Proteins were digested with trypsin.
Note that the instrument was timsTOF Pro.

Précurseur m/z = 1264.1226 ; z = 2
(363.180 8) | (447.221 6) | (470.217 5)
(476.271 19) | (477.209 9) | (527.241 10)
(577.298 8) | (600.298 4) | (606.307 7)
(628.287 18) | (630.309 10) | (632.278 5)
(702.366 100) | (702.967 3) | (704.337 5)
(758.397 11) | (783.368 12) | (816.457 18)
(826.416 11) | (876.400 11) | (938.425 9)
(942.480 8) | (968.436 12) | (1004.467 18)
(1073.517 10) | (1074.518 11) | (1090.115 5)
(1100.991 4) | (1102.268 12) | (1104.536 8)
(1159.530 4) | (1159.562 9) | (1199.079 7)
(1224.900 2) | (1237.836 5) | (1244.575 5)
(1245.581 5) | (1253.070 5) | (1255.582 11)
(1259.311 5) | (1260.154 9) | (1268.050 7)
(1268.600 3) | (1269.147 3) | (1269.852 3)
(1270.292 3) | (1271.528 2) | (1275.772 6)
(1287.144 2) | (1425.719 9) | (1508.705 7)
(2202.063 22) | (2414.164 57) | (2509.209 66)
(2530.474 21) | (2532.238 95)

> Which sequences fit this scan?
LPN[+0.9840]GSGTFTQVYQNGFLPEIESK
Probability: 95%

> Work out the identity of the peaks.
363.180 [y3], 470.217 [b5], 476.271 [y4], 527.241 [b6], 600.298 [a7], 628.287 [b7], 702.366 [y6], 704.337 [y12-NH3(2+)], 826.416 [y14(2+)], 876.400 [b9], 1004.467 [b10], 1199.079 [y22-NH3(2+)], 1508.705 [b14], 2202.063 [y20], 2414.164 [y22]

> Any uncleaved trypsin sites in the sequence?
No.